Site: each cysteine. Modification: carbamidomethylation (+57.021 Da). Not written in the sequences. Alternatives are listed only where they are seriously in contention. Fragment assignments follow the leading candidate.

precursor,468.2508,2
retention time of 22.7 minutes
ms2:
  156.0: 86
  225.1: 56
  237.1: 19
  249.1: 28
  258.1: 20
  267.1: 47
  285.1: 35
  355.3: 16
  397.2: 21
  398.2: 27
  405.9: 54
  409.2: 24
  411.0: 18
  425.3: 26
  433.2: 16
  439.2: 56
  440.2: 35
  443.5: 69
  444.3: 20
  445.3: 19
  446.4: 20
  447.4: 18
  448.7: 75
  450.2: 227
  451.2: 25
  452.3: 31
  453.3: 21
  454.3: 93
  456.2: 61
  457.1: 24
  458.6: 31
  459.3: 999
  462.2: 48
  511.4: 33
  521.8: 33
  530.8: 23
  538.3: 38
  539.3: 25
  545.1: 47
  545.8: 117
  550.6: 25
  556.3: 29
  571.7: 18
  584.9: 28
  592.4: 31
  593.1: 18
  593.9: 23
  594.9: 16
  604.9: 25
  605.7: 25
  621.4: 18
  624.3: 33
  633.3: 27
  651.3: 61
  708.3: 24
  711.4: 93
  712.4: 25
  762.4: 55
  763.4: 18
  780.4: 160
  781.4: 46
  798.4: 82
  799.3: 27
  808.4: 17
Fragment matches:
m/z 459.3: precursor-H2O++
m/z 780.4: b7
m/z 711.4: y6
m/z 156.0: y1
m/z 798.4: y7
m/z 651.3: b6
m/z 225.1: b2
m/z 762.4: b7-H2O
m/z 267.1: y2-H2O
m/z 781.4: b7 iso1
m/z 538.3: b5
m/z 285.1: y2
m/z 624.3: y5
m/z 398.2: y3
m/z 633.3: b6-H2O
m/z 799.3: y7 iso1
m/z 425.3: b4
m/z 712.4: y6 iso1
m/z 397.2: a4
m/z 763.4: b7-H2O iso1
Best match: HSSLLIEH 99%
Modifications: none
Formula: C41H66N12O13
Theoretical neutral mass: 934.4872 Da
Precursor error: -0.2 ppm
Explained intensity: 54%
Bonds covered: 7 of 7
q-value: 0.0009
Measured neutral mass: 934.487 Da
Specificity: one end was not made by the enzyme
Order not shown by the fragments: none

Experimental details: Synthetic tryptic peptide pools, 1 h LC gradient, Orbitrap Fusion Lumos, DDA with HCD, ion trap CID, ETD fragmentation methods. Experimental condition: run type: standard; material: synthetic tryptic peptide pool. The experiment used CID for fragmentation. Fragment m/z values are accurate only to about 0.5. Source: synthetic peptides.